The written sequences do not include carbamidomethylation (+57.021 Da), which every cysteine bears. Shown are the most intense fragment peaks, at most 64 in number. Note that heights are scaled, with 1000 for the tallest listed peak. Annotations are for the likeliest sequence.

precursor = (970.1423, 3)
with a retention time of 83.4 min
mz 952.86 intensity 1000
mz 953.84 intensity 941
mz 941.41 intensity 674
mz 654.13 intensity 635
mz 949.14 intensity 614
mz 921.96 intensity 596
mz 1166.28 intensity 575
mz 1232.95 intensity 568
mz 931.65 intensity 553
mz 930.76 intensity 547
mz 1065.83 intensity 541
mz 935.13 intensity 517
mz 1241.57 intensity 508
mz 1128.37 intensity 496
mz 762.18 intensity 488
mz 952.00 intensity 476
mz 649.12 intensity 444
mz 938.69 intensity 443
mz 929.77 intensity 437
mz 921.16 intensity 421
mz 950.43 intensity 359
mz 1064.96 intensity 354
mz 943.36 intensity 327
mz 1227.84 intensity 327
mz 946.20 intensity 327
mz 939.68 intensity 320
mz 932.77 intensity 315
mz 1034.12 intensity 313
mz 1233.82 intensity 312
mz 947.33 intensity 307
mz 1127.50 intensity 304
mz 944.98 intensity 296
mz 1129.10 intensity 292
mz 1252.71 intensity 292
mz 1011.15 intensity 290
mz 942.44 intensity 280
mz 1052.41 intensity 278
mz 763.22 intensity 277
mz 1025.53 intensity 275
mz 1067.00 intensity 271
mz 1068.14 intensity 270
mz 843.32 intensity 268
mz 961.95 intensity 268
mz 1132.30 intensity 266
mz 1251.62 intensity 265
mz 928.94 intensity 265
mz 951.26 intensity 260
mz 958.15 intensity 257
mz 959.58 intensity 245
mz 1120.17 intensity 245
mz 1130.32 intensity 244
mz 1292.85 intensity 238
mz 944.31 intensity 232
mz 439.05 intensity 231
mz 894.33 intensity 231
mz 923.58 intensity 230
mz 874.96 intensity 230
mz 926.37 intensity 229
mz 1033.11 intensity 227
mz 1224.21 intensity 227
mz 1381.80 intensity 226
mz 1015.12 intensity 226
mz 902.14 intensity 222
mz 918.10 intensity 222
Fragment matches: 649.12 y_5; 762.18 y_6; 843.32 y_15(2+); 928.94 y_17(2+); 1128.37 y_21(2+); 654.13 b_7; 1052.41 b_11; 938.69 b_19(2+); 1381.80 b_27(2+); 1064.96 b_22-18(2+); 763.22 y_6+i
Match: VLGVADVPSDVATGCM[Oxidation]SSLASILNEVCK
Probability correct: 90%
Next best: none in contention
Elemental formula: C121H206N32O44S3; Calculated monoisotopic mass: 2907.4028 Da; Precursor mass error: +0.8 ppm; Intensity explained: 18%; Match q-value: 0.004

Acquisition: Proteolysis: trypsin. Fragmentation: CID. The fragment scans are low resolution (about ±0.5 m/z).